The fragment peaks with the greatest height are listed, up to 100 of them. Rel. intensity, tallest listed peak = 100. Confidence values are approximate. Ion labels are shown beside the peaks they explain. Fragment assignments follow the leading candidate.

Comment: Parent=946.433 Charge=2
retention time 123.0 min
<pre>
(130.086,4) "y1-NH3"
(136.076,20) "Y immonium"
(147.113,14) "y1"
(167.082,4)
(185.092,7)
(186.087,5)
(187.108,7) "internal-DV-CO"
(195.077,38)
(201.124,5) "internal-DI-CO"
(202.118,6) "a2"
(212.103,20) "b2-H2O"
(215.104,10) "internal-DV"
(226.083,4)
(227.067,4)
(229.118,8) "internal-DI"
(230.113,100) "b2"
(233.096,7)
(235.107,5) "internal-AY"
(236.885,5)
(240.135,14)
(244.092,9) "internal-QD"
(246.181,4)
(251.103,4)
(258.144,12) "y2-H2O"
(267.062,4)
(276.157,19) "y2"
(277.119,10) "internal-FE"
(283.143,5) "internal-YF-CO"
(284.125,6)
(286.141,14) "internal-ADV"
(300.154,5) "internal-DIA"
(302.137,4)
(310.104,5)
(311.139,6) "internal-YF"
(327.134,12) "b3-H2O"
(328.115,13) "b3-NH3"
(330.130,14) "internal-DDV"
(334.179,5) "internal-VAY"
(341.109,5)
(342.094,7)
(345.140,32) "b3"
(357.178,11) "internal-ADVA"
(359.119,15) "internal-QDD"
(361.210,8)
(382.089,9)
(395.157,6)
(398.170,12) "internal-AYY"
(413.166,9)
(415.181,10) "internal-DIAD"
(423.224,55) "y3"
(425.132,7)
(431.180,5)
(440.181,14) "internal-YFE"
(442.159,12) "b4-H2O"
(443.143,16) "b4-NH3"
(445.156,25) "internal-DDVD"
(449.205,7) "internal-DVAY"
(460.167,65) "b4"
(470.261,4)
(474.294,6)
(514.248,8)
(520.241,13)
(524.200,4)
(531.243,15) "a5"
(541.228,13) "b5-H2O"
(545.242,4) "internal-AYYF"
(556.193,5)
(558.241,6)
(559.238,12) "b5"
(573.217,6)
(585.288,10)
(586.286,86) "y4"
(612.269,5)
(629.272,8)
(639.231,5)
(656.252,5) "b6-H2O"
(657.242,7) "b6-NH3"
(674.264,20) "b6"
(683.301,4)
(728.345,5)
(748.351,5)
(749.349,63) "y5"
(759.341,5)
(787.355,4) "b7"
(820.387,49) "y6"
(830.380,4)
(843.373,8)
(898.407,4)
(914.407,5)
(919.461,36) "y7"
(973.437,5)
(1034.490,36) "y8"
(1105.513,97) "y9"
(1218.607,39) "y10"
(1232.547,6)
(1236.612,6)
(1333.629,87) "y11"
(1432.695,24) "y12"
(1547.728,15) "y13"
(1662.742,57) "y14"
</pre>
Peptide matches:
1) TQDDVDIADVAYYFEK (confidence 99%)
PTMs: none | Formula: C85H122N18O31 | Calculated mass: 1890.8523 Da | Bond coverage: 14 of 15 | Organism: Rattus norvegicus | Precursor neutral mass: 1890.851 Da | Order taken from the database: T1-Q2
Further peaks fit a co-eluting peptide: EMAEIRDQMQQQLNDYEQLLDVK/3 at m/z 946.45, with 246.181 y2 | 361.210 y3 | 474.294 y4 | 973.437 b8 | 1232.547 b10 | 1236.612 y10

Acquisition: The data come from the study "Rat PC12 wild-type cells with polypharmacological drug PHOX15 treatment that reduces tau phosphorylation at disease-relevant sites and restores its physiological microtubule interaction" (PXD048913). Sample organism: Rattus norvegicus. The peptides come from proteins digested with trypsin. What were the spectra measured on? Q Exactive.